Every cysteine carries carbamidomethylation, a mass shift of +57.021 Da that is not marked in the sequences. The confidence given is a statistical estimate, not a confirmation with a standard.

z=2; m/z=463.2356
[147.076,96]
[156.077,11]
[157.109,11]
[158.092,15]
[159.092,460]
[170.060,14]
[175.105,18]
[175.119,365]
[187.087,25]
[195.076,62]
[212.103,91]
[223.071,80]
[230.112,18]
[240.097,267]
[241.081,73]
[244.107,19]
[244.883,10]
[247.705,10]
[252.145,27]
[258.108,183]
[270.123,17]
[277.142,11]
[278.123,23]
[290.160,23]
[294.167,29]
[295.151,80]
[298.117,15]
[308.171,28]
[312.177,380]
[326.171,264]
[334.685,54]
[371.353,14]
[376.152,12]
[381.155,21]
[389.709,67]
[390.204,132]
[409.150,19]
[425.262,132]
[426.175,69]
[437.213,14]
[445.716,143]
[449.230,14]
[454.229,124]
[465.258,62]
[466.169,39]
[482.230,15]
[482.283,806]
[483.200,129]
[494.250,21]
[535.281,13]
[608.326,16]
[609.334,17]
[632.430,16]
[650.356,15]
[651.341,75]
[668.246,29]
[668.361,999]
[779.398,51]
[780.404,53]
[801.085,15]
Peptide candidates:
* EQWGIHR - near certain
Calculated mass: 924.4566 Da; Explained intensity: 82%; Bond coverage: 5 of 6; Protein match: ATP synthase subunit beta (atpD, Q6MGM7); Protein's organism: Bdellovibrio bacteriovorus; Measured neutral mass: 924.457 Da
Interpreted peaks: 157.109 (y1-H2O) | 158.092 (y1-NH3) | 159.092 (imm. W) | 175.119 (y1) | 230.112 (a2) | 240.097 (b2-H2O) | 241.081 (b2-NH3) | 244.107 (internal-WG) | 258.108 (b2) | 294.167 (y2-H2O) | 295.151 (y2-NH3) | 308.171 (internal-GIH) | 312.177 (y2) | 326.171 (y5-NH3++) | 334.685 (y5++) | 390.204 (y6-NH3++) | 425.262 (y3) | 426.175 (b3-H2O) | 454.229 (precursor-H2O++) | 465.258 (y4-NH3) | 482.283 (y4) | 483.200 (b4-H2O) | 494.250 (internal-WGIH) | 651.341 (y5-NH3) | 668.361 (y5) | 779.398 (y6-NH3)

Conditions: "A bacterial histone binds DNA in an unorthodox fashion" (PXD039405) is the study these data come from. Sample details: organism: Bdellovibrio bacteriovorus; material: cells; extract: whole cell extract; method: Q Exactive, HCD, 120 min gradient. The peptides result from digestion with trypsin. The fragments were produced by HCD.